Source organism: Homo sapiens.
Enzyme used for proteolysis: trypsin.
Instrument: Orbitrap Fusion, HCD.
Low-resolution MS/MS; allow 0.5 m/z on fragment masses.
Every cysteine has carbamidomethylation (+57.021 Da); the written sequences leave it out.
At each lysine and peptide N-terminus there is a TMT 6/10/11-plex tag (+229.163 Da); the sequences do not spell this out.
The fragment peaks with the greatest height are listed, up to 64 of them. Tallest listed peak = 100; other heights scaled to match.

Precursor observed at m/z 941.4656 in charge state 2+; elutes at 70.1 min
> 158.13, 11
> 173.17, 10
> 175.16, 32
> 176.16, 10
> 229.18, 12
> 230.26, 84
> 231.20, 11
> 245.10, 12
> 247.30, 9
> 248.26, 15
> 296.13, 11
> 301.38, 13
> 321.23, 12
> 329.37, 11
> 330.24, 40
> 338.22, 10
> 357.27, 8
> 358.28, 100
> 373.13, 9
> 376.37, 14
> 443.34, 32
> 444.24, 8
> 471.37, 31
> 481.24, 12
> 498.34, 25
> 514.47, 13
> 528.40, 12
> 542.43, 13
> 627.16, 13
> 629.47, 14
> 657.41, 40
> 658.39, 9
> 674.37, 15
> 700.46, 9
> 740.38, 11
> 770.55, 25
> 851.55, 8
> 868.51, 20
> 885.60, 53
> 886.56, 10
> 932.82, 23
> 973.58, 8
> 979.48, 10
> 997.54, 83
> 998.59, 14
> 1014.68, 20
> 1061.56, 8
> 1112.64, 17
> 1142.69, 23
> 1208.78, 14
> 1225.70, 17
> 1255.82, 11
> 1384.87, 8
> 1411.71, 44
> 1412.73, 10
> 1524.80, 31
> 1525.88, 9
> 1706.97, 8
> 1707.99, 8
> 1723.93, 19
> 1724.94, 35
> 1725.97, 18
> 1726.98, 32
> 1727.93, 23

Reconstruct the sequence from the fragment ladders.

The precursor ion (m/z 941.4656, charge 2+) has a neutral mass of 1880.917 Da.

y ions read from the C-terminal end; the starting point is water plus a proton (19.018):
y1 175.16: +156.14 = R
y2 338.22: +163.06 = Y
y3 498.34: +160.12 = C(+57.02)
y5 740.38: +242.04 = perhaps E + L/I, or N + Q (order unknown)
y6 868.51: +128.13 = Q
y7 997.54: +129.03 = E
y8 1112.64: +115.10 = D
y9 1225.70: +113.06 = L/I
y? 1411.71: +186.01 = perhaps W, or A + D, or E + G, or S + V (order unknown)
y? 1524.80: +113.09 = L/I
MH+ - last y ion: 357.12 = Q with the terminal +229.16

For the b series, read from the N-terminus and start from a proton (1.007):
b1 358.28: +357.27 = Q with the terminal +229.16
b2 471.37: +113.09 = L/I
b3 528.40: +57.03 = G
b4 657.41: +129.01 = E
b5 770.55: +113.14 = L/I
b6 885.60: +115.05 = D
b7 1014.68: +129.08 = E
b8 1142.69: +128.01 = Q
b9 1255.82: +113.13 = L/I
b10 1384.87: +129.05 = E
Subtract the last b ion from the whole peptide (MH+, less water): 479.04 = residues not identified by this step

Matched peptide: QIGEIDEQIECYR. Calculated mass: 1880.914 Da. Telling L from I takes more than these masses.

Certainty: 99%
Fragment ions:
- 358.28: b1
- 997.54: y7
- 885.60: b6
- 1411.71: y11
- 657.41: b4
- 330.24: a1
- 443.34: a2
- 175.16: y1
- 1524.80: y12
- 471.37: b2
- 770.55: b5
- 498.34: y3
- 932.82: p-H2O^2
- 1142.69: b8
- 868.51: y6
- 1014.68: b7
- 1225.70: y9
- 1112.64: y8
- 998.59: y7 iso1
- 629.47: a4
- 528.40: b3
- 321.23: y2-NH3
- 481.24: y3-NH3
- 1255.82: b9
- 740.38: y5
- 158.13: y1-NH3
- 338.22: y2
- 1412.73: y11 iso1
- 979.48: y7-H2O
- 886.56: b6 iso1
- 1525.88: y12 iso1
- 658.39: b4 iso1
- 851.55: y6-NH3
- 1384.87: b10